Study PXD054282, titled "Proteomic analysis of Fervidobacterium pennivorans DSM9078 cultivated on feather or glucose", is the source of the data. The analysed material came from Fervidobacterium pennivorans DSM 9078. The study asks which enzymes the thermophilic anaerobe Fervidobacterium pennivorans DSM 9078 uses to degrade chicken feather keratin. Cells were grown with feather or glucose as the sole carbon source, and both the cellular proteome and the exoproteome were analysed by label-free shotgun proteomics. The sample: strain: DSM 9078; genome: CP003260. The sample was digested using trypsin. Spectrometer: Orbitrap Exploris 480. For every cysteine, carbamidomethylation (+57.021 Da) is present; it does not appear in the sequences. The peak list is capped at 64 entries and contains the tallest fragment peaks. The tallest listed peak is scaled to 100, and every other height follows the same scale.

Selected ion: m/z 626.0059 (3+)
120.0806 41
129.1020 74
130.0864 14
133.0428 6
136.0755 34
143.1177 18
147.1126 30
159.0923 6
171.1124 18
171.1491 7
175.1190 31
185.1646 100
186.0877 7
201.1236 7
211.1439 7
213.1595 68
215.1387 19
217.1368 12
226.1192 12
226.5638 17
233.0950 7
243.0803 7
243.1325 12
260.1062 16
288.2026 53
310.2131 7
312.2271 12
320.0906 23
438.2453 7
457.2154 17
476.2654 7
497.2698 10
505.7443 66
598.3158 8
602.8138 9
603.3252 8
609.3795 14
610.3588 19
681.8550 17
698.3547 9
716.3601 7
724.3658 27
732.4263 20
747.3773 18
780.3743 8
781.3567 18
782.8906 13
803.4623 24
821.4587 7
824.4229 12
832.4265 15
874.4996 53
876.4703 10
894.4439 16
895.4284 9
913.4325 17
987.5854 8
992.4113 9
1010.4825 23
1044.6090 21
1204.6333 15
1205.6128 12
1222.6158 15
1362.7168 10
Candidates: {"IVVAMGTCGIAAGAKDTLK": "99%"}
From protein: Ferredoxin (Ferpe_1120, H9UCH8); Protein positions: 32-50; Protein's organism: Fervidobacterium pennivorans; Neutral mass: 1874.996 Da
Fragment ions: a2 (185.1646); y1-H2O (129.1020); b2 (213.1595); y9 (874.4996); y1 (147.1126); y8 (803.4623); y11 (1044.6090); y7 (732.4263); y15++ (747.3773); y14++ (681.8550); int. AMG (260.1062); y17++ (832.4265); y12 (1204.6333); y1-NH3 (130.0864); y16++ (782.8906); b3 (312.2271); y14 (1362.7168); y12++ (602.8138); y10 (987.5854); y4 (476.2654); imm C(cam) (133.0428)